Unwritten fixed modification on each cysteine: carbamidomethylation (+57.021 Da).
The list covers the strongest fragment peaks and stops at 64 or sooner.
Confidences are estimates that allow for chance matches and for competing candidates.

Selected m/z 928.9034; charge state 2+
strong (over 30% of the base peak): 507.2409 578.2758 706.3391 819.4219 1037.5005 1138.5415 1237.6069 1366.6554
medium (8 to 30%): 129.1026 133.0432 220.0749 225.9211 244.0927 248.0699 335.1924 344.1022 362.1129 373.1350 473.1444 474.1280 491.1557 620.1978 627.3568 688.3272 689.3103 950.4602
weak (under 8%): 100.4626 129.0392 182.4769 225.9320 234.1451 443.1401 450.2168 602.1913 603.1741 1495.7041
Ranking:
* CSNEEVTSMIQAGDTSK (very high, 99%)
Elemental formula: C72H121N21O32S2 | Calculated monoisotopic mass: 1855.7928 Da | Share of listed intensity explained: 91% | Bond coverage: 14 of 16 | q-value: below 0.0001 | Protein: Inverted formin-2 (Inf2, Q0GNC1) | Position in protein: 683-699 | Residues the ladder does not order: C1-S2, S16-K17
Identified fragments: 129.10 -> y1-H2O | 133.04 -> a1 | 220.07 -> a2 | 234.15 -> y2 | 244.09 -> internal-NE | 248.07 -> b2 | 335.19 -> y3 | 344.10 -> b3-H2O | 362.11 -> b3 | 373.14 -> internal-NEE | 450.22 -> y4 | 473.14 -> b4-H2O | 474.13 -> b4-NH3 | 491.16 -> b4 | 507.24 -> y5 | 578.28 -> y6 | 602.19 -> b5-H2O | 603.17 -> b5-NH3 | 620.20 -> b5 | 688.33 -> y7-H2O | 689.31 -> y7-NH3 | 706.34 -> y7 | 819.42 -> y8 | 950.46 -> y9 | 1037.50 -> y10 | 1138.54 -> y11 | 1237.61 -> y12 | 1366.66 -> y13 | 1495.70 -> y14

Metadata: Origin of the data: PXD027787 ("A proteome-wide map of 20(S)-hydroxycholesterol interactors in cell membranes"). Sample: Mus musculus. Proteolytic enzyme: trypsin. The experiment used HCD for fragmentation.